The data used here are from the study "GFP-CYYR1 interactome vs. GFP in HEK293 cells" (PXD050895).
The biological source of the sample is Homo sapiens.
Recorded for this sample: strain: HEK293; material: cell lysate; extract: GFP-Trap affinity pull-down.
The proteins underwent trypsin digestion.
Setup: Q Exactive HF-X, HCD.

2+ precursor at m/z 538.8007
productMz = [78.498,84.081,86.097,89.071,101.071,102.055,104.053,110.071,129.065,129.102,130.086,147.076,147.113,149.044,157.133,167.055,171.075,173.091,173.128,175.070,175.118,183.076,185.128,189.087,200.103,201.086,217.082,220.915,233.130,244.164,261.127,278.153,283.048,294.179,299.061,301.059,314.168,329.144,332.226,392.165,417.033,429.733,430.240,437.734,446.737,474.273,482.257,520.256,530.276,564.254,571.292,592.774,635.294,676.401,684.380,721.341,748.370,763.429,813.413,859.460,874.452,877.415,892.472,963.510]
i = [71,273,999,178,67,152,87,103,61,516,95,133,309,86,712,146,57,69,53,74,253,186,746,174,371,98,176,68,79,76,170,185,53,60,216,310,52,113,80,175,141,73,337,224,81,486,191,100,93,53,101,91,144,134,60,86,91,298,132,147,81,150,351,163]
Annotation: 84.081: immonium K-NH3, 86.097: immonium L/I, 102.055: immonium E, 129.102: y1-H2O, 130.086: y1-NH3, 147.113: y1, 157.133: a2, 185.128: b2, 314.168: b3, 332.226: y3, 437.734: y9-H2O++, 446.737: y9++, 482.257: y10++, 676.401: y7, 763.429: y8, 874.452: y9-H2O, 892.472: y9, 963.510: y10
Best candidate: LAESGSSLGKK
Confidence: confident
Could also be: none
PTMs: none
Calculated mass: 1075.5873 Da
Precursor mass error: -0.5 ppm
Share of listed intensity explained: 47%
Backbone bonds with an ion: 6 of 10
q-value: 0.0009
Protein: FAD synthase (FLAD1, Q8NFF5)
Protein's organism: Homo sapiens
Residues whose order the peaks leave open: G5-L8, G9-K10